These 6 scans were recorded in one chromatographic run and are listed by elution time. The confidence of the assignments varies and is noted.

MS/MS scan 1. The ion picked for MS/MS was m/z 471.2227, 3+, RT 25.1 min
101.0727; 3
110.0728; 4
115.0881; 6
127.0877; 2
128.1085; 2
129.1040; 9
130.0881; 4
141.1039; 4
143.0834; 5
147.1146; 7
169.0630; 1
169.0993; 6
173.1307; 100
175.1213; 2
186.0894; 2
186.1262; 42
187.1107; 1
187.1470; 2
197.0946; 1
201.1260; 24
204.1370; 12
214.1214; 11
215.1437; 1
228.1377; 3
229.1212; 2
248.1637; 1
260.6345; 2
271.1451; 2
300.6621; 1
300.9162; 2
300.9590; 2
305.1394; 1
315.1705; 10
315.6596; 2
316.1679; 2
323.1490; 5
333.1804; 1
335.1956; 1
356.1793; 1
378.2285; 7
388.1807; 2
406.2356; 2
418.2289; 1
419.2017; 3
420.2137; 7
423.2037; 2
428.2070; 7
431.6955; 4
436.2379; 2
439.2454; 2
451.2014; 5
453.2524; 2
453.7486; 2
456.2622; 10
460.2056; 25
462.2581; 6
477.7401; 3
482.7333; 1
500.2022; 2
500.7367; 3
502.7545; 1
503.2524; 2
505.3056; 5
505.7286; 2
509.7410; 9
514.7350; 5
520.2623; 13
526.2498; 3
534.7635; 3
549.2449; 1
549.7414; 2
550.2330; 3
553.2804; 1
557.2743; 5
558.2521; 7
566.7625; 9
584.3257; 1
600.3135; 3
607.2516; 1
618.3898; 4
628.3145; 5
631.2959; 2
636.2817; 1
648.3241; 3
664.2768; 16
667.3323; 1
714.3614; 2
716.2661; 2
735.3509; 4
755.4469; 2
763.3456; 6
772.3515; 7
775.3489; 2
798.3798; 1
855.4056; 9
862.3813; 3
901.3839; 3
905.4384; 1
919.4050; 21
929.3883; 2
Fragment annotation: 175.1213 [y1 +R], 423.2037 [y3 +M[Oxidation]T], 520.2623 [y4 +P], 260.6345 [y4++], 648.3241 [y5 +Q], 550.2330 [b4], 607.2516 [b5 +G], 664.2768 [b6 +G], 763.3456 [b7 +V], 456.2622 [y4-CH4SO], 584.3257 [y5-CH4SO], 631.2959 [y5-NH3], 315.6596 [y5-H2O++], 636.2817 [a6], 735.3509 [a7], 101.0727 [imm(Q)]
Likeliest peptide: RYDDGGVQPM[Oxidation]TR as its M+1 isotope, probability 0.75; or other, probability 0.25
Precursor neutral mass: 1410.646 Da (M+1 peak)

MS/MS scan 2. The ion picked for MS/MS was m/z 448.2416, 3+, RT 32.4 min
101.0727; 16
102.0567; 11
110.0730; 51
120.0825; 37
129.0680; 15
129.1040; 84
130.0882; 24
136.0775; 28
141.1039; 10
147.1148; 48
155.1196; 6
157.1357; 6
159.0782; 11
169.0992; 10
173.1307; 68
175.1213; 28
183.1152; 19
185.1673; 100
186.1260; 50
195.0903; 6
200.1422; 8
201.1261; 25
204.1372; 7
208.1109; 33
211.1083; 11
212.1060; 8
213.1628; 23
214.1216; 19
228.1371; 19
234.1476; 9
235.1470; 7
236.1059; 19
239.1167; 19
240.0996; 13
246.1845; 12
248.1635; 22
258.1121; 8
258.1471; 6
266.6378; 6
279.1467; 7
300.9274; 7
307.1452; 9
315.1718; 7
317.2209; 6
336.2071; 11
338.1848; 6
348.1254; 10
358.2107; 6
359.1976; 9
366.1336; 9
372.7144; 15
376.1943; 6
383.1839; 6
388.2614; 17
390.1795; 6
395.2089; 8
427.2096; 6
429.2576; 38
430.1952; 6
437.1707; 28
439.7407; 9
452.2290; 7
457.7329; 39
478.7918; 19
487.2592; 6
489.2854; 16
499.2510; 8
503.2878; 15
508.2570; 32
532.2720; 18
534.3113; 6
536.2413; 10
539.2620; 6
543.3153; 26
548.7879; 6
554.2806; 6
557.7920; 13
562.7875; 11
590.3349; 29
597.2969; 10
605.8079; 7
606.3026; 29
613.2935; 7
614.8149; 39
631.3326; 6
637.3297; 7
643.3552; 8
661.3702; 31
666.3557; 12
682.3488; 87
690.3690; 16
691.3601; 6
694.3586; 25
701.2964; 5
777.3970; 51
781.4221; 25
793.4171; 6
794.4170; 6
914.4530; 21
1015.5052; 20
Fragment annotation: 147.1148 [y1 +K], 248.1635 [y2 +T], 690.3690 [y5 +WQQ], 777.3970 [y6 +S], 914.4530 [y7 +H], 457.7329 [y7++], 1015.5052 [y8 +T], 508.2570 [y8++], 557.7920 [y9++ +V], 614.8149 [y10++ +N], 228.1371 [b2 +IN], 129.1040 [y1-H2O], 130.0882 [y1-NH3], 358.2107 [y3-H2O], 359.1976 [y3-NH3], 487.2592 [y4-NH3], 499.2510 [y8-H2O++], 548.7879 [y9-H2O++], 605.8079 [y10-H2O++], 606.3026 [y10-NH3++], 211.1083 [b2-NH3], 539.2620 [b9-NH3++], 200.1422 [a2], 315.1718 [internal-NVT], 338.1848 [internal-VTH], 452.2290 [internal-NVTH], 101.0727 [imm(Q)], 110.0730 [imm(H)]
Likeliest peptide: INVTHSWQQTK as its M+1 isotope, probability 0.99
Intensity explained: 33% | Precursor neutral mass: 1341.703 Da (M+1 peak)

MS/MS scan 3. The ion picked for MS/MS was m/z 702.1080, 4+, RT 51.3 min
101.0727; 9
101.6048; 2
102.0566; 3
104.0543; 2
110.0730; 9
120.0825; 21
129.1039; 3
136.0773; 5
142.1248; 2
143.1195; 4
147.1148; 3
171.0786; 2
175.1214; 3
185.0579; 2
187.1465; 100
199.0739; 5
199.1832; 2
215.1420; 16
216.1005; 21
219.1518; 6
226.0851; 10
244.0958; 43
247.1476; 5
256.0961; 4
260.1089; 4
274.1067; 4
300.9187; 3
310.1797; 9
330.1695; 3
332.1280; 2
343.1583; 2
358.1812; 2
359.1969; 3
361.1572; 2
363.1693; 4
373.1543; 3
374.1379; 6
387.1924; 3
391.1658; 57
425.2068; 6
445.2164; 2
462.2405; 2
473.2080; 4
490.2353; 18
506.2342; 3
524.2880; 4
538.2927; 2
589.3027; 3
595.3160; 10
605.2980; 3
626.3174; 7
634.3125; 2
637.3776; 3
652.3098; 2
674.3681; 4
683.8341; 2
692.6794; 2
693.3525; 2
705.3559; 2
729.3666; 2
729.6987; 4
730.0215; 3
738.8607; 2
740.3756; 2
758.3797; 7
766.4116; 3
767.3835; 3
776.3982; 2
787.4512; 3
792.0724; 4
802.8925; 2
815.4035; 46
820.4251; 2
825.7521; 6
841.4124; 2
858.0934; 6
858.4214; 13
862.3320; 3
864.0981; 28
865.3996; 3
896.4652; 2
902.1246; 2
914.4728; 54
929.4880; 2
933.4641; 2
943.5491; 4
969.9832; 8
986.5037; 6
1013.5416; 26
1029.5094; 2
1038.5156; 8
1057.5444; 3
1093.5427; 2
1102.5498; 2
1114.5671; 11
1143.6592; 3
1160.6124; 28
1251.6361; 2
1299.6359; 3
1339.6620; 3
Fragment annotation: 175.1214 [y1 +R], 524.2880 [y4 +TTF], 637.3776 [y5 +I], 766.4116 [y6 +E], 929.4880 [y7 +Y], 986.5037 [y8 +G], 1057.5444 [y9 +A], 1114.5671 [y10 +G], 1251.6361 [y11 +H], 626.3174 [y11++], 683.8341 [y12++ +D], 740.3756 [y13++ +L], 841.4124 [y15++ +MA], 969.9832 [y18++ +GTV], 1038.5156 [y19++ +H], 692.6794 [y19+++], 1102.5498 [y20++ +Q], 792.0724 [y22+++ +GI], 825.7521 [y23+++ +T], 864.0981 [y24+++ +D], 215.1420 [b2 +TI], 330.1695 [b3 +D], 462.2405 [b9++], 310.1797 [y5-H2O++], 767.3835 [y14-NH3++], 1029.5094 [y19-H2O++], 1093.5427 [y20-H2O++], 425.2068 [b8-NH3++], 187.1465 [a2], 256.0961 [internal-DTG-H2O], 274.1067 [internal-DTG], 387.1924 [internal-IDTG], 101.0727 [imm(Q)], 102.0566 [imm(E)], 104.0543 [imm(M)], 110.0730 [imm(H)], 120.0825 [imm(F)], 136.0773 [imm(Y)]
Likeliest peptide: TIDTGIQHGTVMALDHGAGYEITTFR as its M+1 isotope, probability 0.99
Intensity explained: 39% | Precursor neutral mass: 2804.403 Da (M+1 peak)

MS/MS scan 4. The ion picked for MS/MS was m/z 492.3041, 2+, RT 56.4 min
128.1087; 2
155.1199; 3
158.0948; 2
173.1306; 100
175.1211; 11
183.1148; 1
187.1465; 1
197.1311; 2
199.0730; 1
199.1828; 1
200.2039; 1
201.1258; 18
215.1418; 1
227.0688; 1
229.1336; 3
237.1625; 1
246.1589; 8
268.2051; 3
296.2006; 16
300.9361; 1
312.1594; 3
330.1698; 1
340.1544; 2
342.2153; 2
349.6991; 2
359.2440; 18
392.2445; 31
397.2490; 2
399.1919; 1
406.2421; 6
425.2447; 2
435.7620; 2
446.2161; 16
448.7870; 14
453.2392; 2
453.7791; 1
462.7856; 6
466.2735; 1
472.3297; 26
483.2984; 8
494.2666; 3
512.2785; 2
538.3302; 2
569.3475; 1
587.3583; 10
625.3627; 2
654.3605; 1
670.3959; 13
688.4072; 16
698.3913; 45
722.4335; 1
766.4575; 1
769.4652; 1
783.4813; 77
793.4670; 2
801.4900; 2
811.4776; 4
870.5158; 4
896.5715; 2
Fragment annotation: 175.1211 [y1 +R], 246.1589 [y2 +A], 359.2440 [y3 +I], 472.3297 [y4 +I], 587.3583 [y5 +D], 670.3959 [y6 +T[Dehydrated]], 783.4813 [y7 +I], 392.2445 [y7++], 896.5715 [y8 +L], 448.7870 [y8++], 201.1258 [b2 +SL], 397.2490 [b4 +IT[Dehydrated]], 512.2785 [b5 +D], 625.3627 [b6 +I], 158.0948 [y1-NH3], 229.1336 [y2-NH3], 342.2153 [y3-NH3], 569.3475 [y5-H2O], 766.4575 [y7-NH3], 183.1148 [b2-H2O], 296.2006 [b3-H2O], 494.2666 [b5-H2O], 173.1306 [a2], 483.2984 [precursor-H2O++], 197.1311 [internal-IT[Dehydrated]], 199.0730 [internal-T[Dehydrated]D], 312.1594 [internal-IT[Dehydrated]D], 425.2447 [internal-LIT[Dehydrated]D]
Likeliest peptide: SLIT[Dehydrated]DIIAR, probability 0.55; or other, probability 0.45
Precursor neutral mass: 982.594 Da

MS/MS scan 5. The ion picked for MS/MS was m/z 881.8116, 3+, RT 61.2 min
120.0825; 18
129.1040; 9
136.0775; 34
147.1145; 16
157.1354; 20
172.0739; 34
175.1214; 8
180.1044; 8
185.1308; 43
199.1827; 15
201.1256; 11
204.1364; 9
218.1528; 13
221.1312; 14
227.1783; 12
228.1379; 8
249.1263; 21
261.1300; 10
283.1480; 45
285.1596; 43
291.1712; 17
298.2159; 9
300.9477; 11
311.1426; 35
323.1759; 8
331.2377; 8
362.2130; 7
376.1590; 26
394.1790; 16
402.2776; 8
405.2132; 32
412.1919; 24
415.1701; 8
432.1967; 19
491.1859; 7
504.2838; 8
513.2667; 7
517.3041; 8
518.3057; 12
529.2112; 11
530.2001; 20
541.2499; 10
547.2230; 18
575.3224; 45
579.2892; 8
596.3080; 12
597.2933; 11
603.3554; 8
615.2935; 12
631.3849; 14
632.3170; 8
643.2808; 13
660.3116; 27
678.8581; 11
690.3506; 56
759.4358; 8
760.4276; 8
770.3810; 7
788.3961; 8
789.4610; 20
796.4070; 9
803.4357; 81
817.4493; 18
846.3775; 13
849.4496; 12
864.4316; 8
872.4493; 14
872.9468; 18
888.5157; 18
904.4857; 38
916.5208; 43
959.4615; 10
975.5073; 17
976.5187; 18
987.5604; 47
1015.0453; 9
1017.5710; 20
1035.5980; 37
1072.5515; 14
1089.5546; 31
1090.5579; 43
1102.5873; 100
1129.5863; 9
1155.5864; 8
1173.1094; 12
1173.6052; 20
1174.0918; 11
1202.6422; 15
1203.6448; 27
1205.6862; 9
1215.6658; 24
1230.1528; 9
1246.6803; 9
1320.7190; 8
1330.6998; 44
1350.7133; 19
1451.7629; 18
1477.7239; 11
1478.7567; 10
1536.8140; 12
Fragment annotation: 147.1145 [y1 +K], 631.3849 [y6], 760.4276 [y7 +E], 817.4493 [y8 +G], 904.4857 [y9 +S], 1017.5710 [y10 +L], 1246.6803 [y12 +TQ], 1015.0453 [y19++], 1129.5863 [y21++ +ND], 1173.1094 [y22++ +S], 185.1308 [b2 +LA], 298.2159 [b3 +L], 1155.5864 [b11], 129.1040 [y1-H2O], 596.3080 [b6-H2O], 597.2933 [b6-NH3], 690.3506 [b13-NH3++], 157.1354 [a2], 120.0825 [imm(F)], 1173.6052 [y22++ isotope]
Likeliest peptide: LALSNDGISHFIQTQLSGEGLSNIK as its M+1 isotope, probability 0.99
Intensity explained: 19% | Precursor neutral mass: 2642.413 Da (M+1 peak)

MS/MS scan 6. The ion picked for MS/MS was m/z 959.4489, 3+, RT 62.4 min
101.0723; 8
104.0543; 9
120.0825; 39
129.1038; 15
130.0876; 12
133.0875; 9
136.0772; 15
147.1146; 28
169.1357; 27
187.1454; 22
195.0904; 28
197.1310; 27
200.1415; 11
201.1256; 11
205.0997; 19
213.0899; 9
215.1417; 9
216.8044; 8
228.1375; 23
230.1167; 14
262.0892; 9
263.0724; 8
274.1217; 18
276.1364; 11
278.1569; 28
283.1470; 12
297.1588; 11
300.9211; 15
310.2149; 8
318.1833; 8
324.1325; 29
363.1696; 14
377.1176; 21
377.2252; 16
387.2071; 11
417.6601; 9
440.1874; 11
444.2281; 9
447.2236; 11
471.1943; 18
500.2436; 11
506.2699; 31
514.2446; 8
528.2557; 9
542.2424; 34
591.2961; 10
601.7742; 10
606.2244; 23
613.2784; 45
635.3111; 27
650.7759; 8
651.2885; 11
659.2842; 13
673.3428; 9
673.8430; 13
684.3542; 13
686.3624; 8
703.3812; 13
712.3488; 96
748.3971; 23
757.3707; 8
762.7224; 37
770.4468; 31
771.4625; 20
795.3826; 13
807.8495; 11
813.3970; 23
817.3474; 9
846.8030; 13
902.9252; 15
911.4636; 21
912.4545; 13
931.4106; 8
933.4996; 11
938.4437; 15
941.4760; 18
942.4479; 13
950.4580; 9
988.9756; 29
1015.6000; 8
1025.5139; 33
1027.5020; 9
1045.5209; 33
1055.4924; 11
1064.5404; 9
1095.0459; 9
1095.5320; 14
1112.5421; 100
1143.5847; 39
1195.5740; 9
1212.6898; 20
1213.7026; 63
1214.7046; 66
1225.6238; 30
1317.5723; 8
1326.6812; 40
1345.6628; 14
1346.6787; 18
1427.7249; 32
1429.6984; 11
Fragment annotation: 147.1146 [y1 +K], 278.1569 [y2 +M], 377.2252 [y3 +V], 506.2699 [y4 +E], 635.3111 [y5 +E], 748.3971 [y6 +L], 911.4636 [y7 +Y], 1025.5139 [y8 +N], 1112.5421 [y9 +S], 1225.6238 [y10 +L], 1326.6812 [y11 +T], 1427.7249 [y12 +T], 195.0904 [b2 +GH], 324.1325 [b3 +E], 542.2424 [b5 +FA], 613.2784 [b6 +A], 712.3488 [b7 +V], 813.3970 [b8 +T], 1055.4924 [b10 +QN], 528.2557 [b10++], 601.7742 [b11++ +M[Oxidation]], 1317.5723 [b12 +D], 659.2842 [b12++], 129.1038 [y1-H2O], 130.0876 [y1-NH3], 447.2236 [y7-H2O++], 795.3826 [b8-H2O], 650.7759 [b12-NH3++], 817.3474 [b15-NH3++], 514.2446 [a5], 684.3542 [a7], 1027.5020 [a10], 187.1454 [internal-TL-CO], 197.1310 [internal-TL-H2O], 201.1256 [internal-VT], 215.1417 [internal-TL], 230.1167 [internal-TQ], 262.0892 [internal-NM[Oxidation]], 263.0724 [internal-M[Oxidation]D], 377.1176 [internal-NM[Oxidation]D], 101.0723 [imm(Q)], 104.0543 [imm(M)], 120.0825 [imm(F)], 136.0772 [imm(Y)]
Likeliest peptide: GHEFAAVTQNM[Oxidation]DMTTLSNYLEEVMK as its M+1 isotope, probability 0.98
Intensity explained: 52% | Precursor neutral mass: 2875.325 Da (M+1 peak)

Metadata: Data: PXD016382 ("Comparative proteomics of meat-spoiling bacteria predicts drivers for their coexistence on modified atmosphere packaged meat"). Conditions of this sample: material: bacterial cells; medium: meat simulation medium; time: exponential growth phase. The protease here was trypsin. The fragmentation method was HCD, and the measurements were made on Q Exactive HF-X.